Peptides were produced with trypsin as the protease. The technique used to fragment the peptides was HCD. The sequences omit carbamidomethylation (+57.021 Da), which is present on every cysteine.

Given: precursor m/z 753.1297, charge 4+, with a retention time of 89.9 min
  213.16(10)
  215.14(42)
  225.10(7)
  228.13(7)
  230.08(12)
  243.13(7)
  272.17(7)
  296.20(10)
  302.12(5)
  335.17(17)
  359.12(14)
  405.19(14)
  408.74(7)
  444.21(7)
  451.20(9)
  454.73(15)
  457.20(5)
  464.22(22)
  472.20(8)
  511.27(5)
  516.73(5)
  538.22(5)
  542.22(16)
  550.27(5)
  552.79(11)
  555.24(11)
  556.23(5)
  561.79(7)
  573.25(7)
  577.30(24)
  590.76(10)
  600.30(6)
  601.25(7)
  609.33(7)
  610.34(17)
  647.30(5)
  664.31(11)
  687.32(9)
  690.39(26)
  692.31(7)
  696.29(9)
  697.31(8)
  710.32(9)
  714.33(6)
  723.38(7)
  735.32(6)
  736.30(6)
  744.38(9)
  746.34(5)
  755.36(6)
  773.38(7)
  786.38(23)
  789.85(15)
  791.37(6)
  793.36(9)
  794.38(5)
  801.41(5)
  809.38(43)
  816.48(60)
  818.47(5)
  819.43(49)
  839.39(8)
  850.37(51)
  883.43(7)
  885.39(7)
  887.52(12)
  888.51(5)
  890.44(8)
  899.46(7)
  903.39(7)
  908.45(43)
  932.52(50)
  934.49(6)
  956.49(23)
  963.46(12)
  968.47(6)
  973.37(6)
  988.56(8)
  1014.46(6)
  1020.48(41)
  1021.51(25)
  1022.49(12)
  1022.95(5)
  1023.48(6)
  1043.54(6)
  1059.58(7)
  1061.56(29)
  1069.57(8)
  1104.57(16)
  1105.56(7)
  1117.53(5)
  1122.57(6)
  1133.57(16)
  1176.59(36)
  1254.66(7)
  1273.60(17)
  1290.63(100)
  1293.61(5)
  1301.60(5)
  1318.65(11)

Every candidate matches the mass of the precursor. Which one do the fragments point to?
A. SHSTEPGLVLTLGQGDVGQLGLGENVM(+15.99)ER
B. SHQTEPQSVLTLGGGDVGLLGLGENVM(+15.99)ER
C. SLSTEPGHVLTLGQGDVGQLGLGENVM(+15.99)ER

Best fit: A

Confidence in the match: 99%
What each peak is: 850.37 = y7, 908.45 = b9, 809.38 = b8, 1020.48 = y9, 956.49 = y9-CH4SO, 786.38 = y15-H2O²⁺, 1104.57 = b11-H2O, 542.22 = b5, 1133.57 = y10, 454.73 = b9²⁺, 405.19 = b8²⁺, 963.46 = y8, 664.31 = y5, 552.79 = b11-H2O²⁺, 1318.65 = y12, 451.20 = y3, 696.29 = b7, 793.36 = y6, 1069.57 = y10-CH4SO, 890.44 = b9-H2O, 899.46 = y8-CH4SO, 609.33 = b12-H2O²⁺, 561.79 = b11²⁺, 225.10 = b2, 228.13 = internal GLG, 1122.57 = b11, 791.37 = b8-H2O, 511.27 = b10²⁺, 550.27 = y4, 1301.60 = y12-NH3
Likely also present: TLNDELEIIEGMK [z=2] - 215.14 = b2, 335.17 = y3, 444.21 = b4, 464.22 = y4, 573.25 = b5, 577.30 = y5, 819.43 = y7, 932.52 = y8, 1061.56 = y9, 1176.59 = y10, 1290.63 = y11